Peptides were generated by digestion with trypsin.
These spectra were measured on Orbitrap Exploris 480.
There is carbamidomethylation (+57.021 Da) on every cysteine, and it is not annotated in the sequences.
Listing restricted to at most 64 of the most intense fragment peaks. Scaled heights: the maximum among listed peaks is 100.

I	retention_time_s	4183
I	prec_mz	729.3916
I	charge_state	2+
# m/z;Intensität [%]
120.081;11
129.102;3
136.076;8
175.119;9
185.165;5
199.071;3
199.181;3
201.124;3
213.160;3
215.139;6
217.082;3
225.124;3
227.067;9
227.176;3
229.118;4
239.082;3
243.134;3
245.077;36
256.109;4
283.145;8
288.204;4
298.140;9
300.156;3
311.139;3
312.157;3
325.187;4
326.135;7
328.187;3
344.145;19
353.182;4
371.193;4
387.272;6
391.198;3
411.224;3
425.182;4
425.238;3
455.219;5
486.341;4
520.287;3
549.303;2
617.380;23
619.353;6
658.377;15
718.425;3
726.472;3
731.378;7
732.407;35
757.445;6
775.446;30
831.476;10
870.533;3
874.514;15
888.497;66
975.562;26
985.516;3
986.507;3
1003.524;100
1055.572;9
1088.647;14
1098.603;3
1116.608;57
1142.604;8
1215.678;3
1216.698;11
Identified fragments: {"658.377": "y6", "757.445": "y7 +V", "870.533": "y8 +L", "311.139": "b2 +FY", "425.182": "b3 +N", "129.102": "y1-H2O", "283.145": "a2", "120.081": "F immonium", "136.076": "Y immonium"}
Sequence: FYNYLVPDVLSK
Reliability: unlikely
Observed mass: 1456.769 Da